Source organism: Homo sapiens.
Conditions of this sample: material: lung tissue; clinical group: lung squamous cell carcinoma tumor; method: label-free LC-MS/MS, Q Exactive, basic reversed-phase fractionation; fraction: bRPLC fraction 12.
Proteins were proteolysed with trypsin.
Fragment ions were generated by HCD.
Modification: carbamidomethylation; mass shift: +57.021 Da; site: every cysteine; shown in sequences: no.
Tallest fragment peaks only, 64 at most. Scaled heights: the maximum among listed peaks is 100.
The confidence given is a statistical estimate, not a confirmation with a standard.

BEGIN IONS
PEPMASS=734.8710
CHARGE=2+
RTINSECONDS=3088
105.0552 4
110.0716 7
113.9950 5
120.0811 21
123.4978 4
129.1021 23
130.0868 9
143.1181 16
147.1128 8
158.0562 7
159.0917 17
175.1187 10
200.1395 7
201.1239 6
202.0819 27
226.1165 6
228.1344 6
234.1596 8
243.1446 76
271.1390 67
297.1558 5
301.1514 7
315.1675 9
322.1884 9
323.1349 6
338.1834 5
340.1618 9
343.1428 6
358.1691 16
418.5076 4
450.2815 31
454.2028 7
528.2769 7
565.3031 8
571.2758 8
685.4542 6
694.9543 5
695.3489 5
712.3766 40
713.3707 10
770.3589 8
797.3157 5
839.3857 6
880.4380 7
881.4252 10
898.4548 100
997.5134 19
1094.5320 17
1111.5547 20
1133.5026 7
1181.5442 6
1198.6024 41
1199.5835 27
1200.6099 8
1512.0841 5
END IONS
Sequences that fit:
  (+43.01)-GGISNVWFDRFK, very strong, 99%
Monoisotopic mass: 1467.7259 Da
Precursor error: +1.1 ppm
Share of listed intensity explained: 75%
Cleavages seen: 9 of 11
Protein: Lysophospholipase-like protein 1 (LYPLAL1, Q5VWZ2)
Location: 71-82
Taxon: Homo sapiens
Residues the ladder does not order: G1-G2, R10-F11
Matched peaks: 120.0811 imm(F), 129.1021 y1-H2O, 130.0868 y1-NH3, 147.1128 y1, 158.0562 b2, 159.0917 imm(W), 201.1239 int(IS), 202.0819 int(SN), 243.1446 a3, 271.1390 b3, 297.1558 int(ISN-H2O), 301.1514 int(SNV), 315.1675 int(ISN), 340.1618 b4-H2O, 358.1691 b4, 450.2815 y3, 454.2028 b5-H2O, 565.3031 y4, 571.2758 b6, 695.3489 y5-NH3, 712.3766 y5, 880.4380 y6-H2O, 881.4252 y6-NH3, 898.4548 y6, 997.5134 y7, 1094.5320 y8-NH3, 1111.5547 y8, 1198.6024 y9